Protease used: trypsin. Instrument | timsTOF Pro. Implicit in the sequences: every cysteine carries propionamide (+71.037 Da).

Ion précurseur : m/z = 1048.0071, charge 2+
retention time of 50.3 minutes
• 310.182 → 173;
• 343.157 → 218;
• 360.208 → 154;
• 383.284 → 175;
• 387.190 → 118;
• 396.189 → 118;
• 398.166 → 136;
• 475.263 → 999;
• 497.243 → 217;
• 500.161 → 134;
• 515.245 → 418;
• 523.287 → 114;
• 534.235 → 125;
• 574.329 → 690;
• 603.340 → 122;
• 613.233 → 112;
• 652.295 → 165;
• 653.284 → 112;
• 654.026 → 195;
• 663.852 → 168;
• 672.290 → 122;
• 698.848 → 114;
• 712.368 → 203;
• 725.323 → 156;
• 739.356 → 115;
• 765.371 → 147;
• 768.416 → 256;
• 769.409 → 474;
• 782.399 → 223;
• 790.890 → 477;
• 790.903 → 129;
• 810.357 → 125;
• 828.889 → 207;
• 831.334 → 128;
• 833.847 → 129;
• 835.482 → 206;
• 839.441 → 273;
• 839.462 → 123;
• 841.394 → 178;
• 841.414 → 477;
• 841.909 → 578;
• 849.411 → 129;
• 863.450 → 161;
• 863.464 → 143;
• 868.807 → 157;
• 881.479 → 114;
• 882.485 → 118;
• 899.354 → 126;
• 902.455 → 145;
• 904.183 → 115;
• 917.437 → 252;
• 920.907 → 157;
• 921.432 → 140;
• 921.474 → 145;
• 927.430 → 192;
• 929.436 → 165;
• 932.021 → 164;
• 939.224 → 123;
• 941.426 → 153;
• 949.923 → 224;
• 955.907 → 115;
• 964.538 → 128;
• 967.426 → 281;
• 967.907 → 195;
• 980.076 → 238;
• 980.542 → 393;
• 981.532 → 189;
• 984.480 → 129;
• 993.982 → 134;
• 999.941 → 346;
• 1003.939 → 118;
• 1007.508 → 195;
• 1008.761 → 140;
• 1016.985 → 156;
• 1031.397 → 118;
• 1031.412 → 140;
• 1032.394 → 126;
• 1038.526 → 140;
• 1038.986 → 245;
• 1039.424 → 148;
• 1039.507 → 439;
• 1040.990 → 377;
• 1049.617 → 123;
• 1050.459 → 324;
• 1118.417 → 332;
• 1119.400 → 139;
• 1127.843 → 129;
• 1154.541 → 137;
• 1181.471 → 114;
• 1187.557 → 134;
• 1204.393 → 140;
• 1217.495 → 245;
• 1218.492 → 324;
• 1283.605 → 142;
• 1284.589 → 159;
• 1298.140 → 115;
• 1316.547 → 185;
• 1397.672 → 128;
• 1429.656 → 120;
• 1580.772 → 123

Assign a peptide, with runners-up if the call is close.
AGIGDTPSLEDEAAGHVTQAR [99%]

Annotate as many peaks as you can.
475.263 [y4]; 574.329 [y5]; 841.909 [y16²⁺ isotope]; 790.890 [y15²⁺]; 841.414 [y16²⁺]; 1039.507 [precursor-NH3²⁺]; 515.245 [b6]; 839.441 [y8]; 768.416 [y7]; 1038.986 [precursor-H2O²⁺]; 497.243 [b6-H2O]; 927.430 [y18²⁺]; 1283.605 [y12]; 1154.541 [y11]; 1580.772 [y15]; 387.190 [int. IGDT]; 396.189 [b5-H2O]; 698.848 [y13²⁺]

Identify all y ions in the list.
y4, y5, y7, y8, y11, y12, y13, y15, y16 and y18.